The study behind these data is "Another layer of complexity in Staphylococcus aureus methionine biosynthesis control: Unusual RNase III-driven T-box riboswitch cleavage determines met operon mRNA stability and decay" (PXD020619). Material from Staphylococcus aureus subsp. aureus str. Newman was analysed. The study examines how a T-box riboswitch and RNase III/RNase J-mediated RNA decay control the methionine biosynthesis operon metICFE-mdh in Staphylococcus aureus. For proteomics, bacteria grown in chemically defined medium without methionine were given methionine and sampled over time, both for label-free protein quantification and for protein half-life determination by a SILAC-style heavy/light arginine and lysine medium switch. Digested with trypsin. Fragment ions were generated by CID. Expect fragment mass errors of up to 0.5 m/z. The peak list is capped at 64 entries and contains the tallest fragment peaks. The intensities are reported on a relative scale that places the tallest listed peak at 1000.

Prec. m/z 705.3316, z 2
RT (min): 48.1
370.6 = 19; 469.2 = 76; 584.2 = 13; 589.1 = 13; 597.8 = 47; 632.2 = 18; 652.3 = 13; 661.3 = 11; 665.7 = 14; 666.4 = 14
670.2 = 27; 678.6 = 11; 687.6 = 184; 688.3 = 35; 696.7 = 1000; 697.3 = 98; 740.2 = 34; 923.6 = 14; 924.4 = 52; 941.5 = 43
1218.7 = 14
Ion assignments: 469.2 -> y3; 584.2 -> y4; 740.2 -> y5; 597.8 -> y10 2+; 670.2 -> b7; 941.5 -> b9; 652.3 -> b7-H2O; 924.4 -> b9-NH3; 696.7 -> precursor-H2O 2+
Putative peptide: QSPGQGDRDFFR
ID confidence: fairly confident
Modifications: none; Formula: C60H88N20O20; Theoretical neutral mass: 1408.6484 Da; Source protein: Serine protease HtrA-like (NWMN_1621, A0A0H3K902); Species: Staphylococcus aureus; Residues the ladder does not order: Q1-S2, P3-D7, F10-R12